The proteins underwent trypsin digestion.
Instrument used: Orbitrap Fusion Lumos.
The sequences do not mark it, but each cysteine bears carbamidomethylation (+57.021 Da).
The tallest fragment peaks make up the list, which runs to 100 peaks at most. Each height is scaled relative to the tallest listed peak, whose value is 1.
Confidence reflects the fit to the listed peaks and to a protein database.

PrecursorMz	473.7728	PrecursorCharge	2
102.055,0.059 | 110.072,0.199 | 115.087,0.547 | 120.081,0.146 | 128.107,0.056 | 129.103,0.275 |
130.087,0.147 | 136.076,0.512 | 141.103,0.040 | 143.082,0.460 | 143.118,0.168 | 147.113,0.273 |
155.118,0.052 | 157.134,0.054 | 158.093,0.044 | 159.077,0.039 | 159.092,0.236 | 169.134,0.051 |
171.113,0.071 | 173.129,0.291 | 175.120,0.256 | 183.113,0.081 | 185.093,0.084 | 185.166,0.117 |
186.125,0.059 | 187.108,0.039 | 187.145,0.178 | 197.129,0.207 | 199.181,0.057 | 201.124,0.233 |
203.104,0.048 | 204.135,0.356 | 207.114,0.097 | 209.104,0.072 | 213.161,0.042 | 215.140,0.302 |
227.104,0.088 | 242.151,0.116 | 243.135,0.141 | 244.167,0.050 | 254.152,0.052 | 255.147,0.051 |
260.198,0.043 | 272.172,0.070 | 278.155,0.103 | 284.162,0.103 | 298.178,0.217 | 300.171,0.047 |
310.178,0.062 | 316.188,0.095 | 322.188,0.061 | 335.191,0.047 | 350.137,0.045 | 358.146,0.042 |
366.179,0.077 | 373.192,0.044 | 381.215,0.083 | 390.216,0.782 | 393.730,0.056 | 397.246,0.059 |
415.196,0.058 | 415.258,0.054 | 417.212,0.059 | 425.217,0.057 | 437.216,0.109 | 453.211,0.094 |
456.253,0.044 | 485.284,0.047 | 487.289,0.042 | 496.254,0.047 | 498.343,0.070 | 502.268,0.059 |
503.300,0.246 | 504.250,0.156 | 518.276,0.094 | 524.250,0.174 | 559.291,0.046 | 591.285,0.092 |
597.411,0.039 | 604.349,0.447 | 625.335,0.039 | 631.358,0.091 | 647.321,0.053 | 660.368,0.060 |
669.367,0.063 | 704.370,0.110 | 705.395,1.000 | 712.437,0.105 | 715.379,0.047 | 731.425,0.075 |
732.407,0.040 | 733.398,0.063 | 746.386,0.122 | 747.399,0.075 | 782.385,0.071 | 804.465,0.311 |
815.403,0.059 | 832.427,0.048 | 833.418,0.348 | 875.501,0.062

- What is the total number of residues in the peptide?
  It contains 9 residues.

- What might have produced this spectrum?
  AAVTTLWGK
Confidence: firm
Close rivals: n/a

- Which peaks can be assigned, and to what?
  115.087 a2+ | 129.103 y1-H2O+ | 130.087 y1-NH3+ | 143.082 b2+ | 147.113 y1+ | 159.092 Imm-W | 186.125 y2-H2O+ | 187.108 y2-NH3+ | 204.135 y2+ | 242.151 b3+ | 298.178 TTL-H2O internal | 316.188 TTL internal | 373.192 y3-NH3+ | 390.216 y3+ | 393.730 y7-H2O++ | 415.258 VTTL internal | 502.268 TTLW internal | 503.300 y4+ | 604.349 y5+ | 705.395 y6+ | 804.465 y7+ | 875.501 y8+

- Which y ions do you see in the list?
  y1, y2, y3, y4, y5, y6, y7 and y8.